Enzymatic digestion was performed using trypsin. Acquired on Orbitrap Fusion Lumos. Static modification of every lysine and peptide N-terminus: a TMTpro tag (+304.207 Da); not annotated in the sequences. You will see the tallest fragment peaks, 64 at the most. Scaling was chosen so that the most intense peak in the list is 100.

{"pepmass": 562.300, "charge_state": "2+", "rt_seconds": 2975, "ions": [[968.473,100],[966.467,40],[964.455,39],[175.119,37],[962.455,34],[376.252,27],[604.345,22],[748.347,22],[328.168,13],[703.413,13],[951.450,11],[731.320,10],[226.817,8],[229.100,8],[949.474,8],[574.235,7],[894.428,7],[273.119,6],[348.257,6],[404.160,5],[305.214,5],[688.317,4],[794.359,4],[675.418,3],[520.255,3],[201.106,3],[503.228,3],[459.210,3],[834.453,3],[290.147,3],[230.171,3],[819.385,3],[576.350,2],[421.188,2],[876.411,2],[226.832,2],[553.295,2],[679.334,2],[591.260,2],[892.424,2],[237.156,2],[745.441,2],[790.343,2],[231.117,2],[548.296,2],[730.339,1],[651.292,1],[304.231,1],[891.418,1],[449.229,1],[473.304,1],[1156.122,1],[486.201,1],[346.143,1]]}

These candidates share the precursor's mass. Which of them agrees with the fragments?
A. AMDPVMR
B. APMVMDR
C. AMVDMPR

B, peptide APMVMDR.

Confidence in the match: very high
Annotated peaks:
- 175.119: y1+
- 273.119: y2-NH3+
- 290.147: y2+
- 305.214: tag ion
- 328.168: internal PMV
- 346.143: internal VMD
- 348.257: a1+
- 376.252: b1+
- 404.160: y3-NH3+
- 421.188: y3+
- 459.210: internal PMVM
- 473.304: b2+
- 503.228: y4-NH3+
- 520.255: y4+
- 553.295: precursor-H2O++
- 574.235: internal PMVMD
- 576.350: a3+
- 604.345: b3+
- 651.292: y5+
- 675.418: a4+
- 703.413: b4+
- 730.339: y6-H2O+
- 731.320: y6-NH3+
- 748.347: y6+
- 834.453: b5+
- 949.474: b6+